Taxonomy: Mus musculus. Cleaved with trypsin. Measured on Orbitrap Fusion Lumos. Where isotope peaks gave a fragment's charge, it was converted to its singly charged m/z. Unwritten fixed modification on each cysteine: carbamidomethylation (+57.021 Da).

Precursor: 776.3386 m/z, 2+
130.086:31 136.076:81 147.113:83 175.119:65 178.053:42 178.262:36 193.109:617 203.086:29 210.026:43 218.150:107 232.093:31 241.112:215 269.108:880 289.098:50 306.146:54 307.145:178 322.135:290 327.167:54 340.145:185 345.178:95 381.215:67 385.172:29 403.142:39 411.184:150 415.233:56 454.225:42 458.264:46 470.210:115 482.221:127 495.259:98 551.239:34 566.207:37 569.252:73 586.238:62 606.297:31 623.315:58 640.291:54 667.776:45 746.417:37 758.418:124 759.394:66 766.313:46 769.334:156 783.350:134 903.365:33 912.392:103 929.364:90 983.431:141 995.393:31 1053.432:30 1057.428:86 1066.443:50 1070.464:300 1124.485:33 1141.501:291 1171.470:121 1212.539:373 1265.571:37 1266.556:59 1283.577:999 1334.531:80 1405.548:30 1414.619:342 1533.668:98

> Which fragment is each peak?
130.086 y1-17, 136.076 imm Y, 147.113 y1, 203.086 int(MA), 218.150 y2, 241.112 a2, 269.108 b2, 289.098 int(CQ), 322.135 b3-18, 340.145 b3, 381.215 y3, 385.172 b8^2, 403.142 int(CQN), 411.184 b4, 454.225 a5, 482.221 b5, 495.259 y4, 551.239 b6-18, 566.207 int(CQNY), 569.252 b6, 586.238 b11^2, 606.297 y5-17, 623.315 y5, 640.291 b7, 667.776 b12^2, 769.334 b8, 783.350 y6, 912.392 y7, 929.364 b9, 983.431 y8, 1053.432 y9-17, 1057.428 b10, 1070.464 y9, 1124.485 y10-17, 1141.501 y10, 1171.470 b11, 1212.539 y11, 1265.571 y12-18, 1266.556 y12-17, 1283.577 y12, 1334.531 b12, 1414.619 y13

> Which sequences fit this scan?
HMAAASAECQNYAK - high, 99%

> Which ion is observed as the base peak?
m/z 1283.577 is y12: the last 12 residues (AAASAECQNYAK), charge 1+.

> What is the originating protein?
Ribosome-binding protein 1 (Rrbp1, Q99PL5), residues 1407 to 1420.

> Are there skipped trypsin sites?
There are none.